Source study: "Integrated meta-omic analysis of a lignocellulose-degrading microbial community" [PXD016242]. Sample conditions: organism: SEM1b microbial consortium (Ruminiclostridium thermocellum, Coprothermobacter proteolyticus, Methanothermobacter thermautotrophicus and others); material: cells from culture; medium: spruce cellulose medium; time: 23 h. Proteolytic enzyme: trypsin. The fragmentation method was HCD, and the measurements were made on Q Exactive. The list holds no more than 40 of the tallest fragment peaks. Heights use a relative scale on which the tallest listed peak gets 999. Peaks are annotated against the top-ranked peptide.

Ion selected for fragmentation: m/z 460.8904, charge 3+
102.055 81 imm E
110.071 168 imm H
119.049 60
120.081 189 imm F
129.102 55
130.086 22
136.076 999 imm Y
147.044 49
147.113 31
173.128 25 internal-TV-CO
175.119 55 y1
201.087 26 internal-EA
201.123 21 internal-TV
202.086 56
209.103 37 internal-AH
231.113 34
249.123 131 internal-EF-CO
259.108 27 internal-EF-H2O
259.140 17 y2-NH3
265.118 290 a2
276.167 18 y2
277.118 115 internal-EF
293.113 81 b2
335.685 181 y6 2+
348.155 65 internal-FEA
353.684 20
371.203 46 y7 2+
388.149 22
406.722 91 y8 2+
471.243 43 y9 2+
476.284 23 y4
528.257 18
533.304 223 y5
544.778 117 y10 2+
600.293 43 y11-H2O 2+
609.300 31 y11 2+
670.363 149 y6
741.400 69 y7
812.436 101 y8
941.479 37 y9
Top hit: YEFEAAHGTVTR
Confidence: very strong, 99%
Modified residues: none
Molecular formula: C61H89N17O20
Error: +1.7 ppm
Share of listed intensity explained: 90%
Species: Acetivibrio thermocellus
Observed mass: 1379.649 Da
Residues the ladder does not order: T9-V10